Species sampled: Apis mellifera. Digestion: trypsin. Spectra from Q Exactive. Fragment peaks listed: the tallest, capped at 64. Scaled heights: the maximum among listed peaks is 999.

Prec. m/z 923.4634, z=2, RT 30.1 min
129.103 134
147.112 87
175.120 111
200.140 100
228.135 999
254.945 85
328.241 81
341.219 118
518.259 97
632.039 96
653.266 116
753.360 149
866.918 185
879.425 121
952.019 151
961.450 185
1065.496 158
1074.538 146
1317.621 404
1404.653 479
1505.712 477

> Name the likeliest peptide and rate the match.
LNITSNELEEERAEAK
Probability correct: 0.99
Not ruled out: -

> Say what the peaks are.
129.103  y1-H2O
147.112  y1
200.140  a2
228.135  b2
341.219  b3
753.360  y13 2+
866.918  y15 2+
961.450  y8
1074.538  y9
1317.621  y11
1404.653  y12
1505.712  y13

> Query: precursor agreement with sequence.
Error in ppm: +0.4 (calculated m/z 923.4631).

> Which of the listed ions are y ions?
y1, y8, y9, y11, y12, y13 and y15.

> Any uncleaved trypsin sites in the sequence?
Yes: after R12 (1 in all).